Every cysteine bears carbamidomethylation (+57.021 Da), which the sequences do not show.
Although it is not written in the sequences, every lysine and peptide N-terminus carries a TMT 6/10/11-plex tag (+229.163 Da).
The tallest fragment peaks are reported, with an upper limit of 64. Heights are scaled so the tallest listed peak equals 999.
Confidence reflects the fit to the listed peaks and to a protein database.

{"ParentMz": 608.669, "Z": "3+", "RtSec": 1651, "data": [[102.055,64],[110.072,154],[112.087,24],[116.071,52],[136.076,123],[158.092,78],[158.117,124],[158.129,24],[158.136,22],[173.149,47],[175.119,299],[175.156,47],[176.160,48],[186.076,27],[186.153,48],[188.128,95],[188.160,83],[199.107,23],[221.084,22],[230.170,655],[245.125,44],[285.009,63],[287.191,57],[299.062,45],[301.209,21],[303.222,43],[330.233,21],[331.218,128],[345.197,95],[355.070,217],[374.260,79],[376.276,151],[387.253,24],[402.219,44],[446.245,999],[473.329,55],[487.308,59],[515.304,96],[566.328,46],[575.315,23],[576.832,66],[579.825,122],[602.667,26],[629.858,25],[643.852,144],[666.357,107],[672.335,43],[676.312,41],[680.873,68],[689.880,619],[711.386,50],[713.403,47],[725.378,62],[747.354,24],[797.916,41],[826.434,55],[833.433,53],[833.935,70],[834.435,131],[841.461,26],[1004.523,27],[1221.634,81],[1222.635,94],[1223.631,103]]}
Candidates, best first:
* TDPEKEQYLSR (prob. 0.99)
Molecular formula: C74[13C]8H132N18[15N]2O26
Monoisotopic mass: 1822.9831 Da
Backbone bonds with an ion: 8 of 10
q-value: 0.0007
Taxon: Mus musculus
Measured neutral mass: 1822.985 Da
Assignments: 175.119: y1; 666.357: y5; 576.832: y7++; 689.880: y9++; 331.218: b1; 446.245: b2; 672.335: b4; 515.304: b5++; 579.825: b6++; 643.852: b7++; 725.378: b8++; 158.092: y1-NH3; 245.125: y2-NH3; 680.873: y9-H2O++; 303.222: a1; 602.667: parent-H2O+++; 487.308: EK internal; 713.403: PEKE internal; 841.461: PEKEQ internal; 1004.523: PEKEQY internal; 102.055: E immonium; 112.087: R-NH3 immonium; 136.076: Y immonium; 230.170: intact tag

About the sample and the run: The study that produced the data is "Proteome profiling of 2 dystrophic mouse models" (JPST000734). Sampled organism(s): Mus musculus. Protein cleavage by trypsin. Acquired on Q Exactive with HCD.